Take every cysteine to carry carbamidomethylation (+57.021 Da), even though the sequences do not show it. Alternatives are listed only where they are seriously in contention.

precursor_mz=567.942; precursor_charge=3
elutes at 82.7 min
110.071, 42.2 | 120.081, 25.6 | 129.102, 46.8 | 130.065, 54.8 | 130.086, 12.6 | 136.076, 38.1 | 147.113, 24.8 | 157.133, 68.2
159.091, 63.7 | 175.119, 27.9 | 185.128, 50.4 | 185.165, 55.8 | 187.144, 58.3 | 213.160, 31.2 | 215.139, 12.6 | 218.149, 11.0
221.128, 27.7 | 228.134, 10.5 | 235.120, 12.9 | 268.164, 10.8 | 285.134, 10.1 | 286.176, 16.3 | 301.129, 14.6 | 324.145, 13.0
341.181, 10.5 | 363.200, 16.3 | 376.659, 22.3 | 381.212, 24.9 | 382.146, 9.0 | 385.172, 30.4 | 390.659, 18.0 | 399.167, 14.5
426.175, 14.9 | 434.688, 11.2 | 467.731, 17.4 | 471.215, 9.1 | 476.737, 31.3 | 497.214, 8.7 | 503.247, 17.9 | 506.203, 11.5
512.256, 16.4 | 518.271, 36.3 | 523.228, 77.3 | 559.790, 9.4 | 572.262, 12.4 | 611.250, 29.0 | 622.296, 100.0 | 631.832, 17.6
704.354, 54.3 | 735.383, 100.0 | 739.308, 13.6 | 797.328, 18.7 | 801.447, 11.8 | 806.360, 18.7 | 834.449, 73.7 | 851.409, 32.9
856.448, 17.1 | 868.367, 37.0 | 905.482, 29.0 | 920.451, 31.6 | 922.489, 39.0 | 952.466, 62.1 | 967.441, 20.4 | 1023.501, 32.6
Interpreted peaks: {"y1 +R": 175.119, "y3 +TS": 363.200, "y4 +C": 523.228, "y5 +V": 622.296, "y6 +L": 735.383, "y7 +V": 834.449, "y8 +A": 905.482, "b5": 497.214, "b6 +N": 611.250, "b7 +W": 797.328, "b7²⁺": 399.167, "b8 +A": 868.367, "b8²⁺": 434.688, "b9 +V": 967.441, "y4-NH3": 506.203, "b7-NH3²⁺": 390.659, "b8-NH3²⁺": 426.175, "p²⁺": 851.409, "imm H": 110.071, "imm W": 159.091}
Candidates:
* SGHTNNWAVLVCTSR, probability 99%
Modifications: only the fixed ones
Elemental formula: C71H112N24O23S
Theoretical neutral mass: 1700.8053 Da
Share of listed intensity explained: 39%
Bonds covered: 9 of 14
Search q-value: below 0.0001
Species: Mus musculus
Precursor neutral mass: 1700.804 Da
Residues whose order the peaks leave open: S1-N5, T13-S14

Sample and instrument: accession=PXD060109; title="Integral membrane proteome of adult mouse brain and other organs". Material from Mus musculus was analysed. Sample details: genotype: wild type; material: spleen; extract: integral membrane fraction (carbonate-extracted); time: adult. Protease used: trypsin.